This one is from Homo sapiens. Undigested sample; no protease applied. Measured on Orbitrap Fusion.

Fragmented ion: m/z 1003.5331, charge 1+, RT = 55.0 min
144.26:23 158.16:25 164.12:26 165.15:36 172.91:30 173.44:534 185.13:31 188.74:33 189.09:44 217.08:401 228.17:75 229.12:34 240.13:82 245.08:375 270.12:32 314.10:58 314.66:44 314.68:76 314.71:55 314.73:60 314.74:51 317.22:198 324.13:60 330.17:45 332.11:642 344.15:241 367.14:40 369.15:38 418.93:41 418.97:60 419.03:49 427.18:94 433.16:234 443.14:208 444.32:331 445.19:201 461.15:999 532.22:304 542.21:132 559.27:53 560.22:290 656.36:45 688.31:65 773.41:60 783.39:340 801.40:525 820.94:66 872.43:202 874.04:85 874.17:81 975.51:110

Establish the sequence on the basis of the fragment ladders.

The 1+ precursor ion, m/z 1003.5331, has neutral mass 1002.526 Da.

With a proton (1.007) as the starting point, the b ladder from the N-terminus reads:
b2 217.08: +216.07 = possibly D + T, or E + S
b3 332.11: +115.03 = D
b4 461.15: +129.04 = E
b5 560.22: +99.07 = V
b6 688.31: +128.09 = K
b7 801.40: +113.09 = L/I
b8 872.43: +71.03 = A
From the last b ion to the whole peptide (MH+ - H2O): 113.09 = L/I

Reading, N- to C-terminus: [216.07 Da]DEVKLAL (unresolved stretches are given as masses). Leu and Ile weigh the same, so both are written L.

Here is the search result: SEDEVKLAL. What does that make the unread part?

216.07 = SE (calculated 216.075)
Its calculated mass is 1002.523 Da, and the precursor gives 1002.526.

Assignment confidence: very high
Marked peaks:
- y4, 444.32
- b2, 217.08
- b3, 332.11
- b4, 461.15
- b5, 560.22
- b6, 688.31
- b7, 801.40
- b8, 872.43
- y2-H2O, 185.13
- b4-H2O, 443.14
- b5-H2O, 542.21
- b7-H2O, 783.39
- a2, 189.09
- a4, 433.16
- a5, 532.22
- a7, 773.41
- internal-VK, 228.17
- internal-EV, 229.12
- internal-ED, 245.08
- internal-DEV, 344.15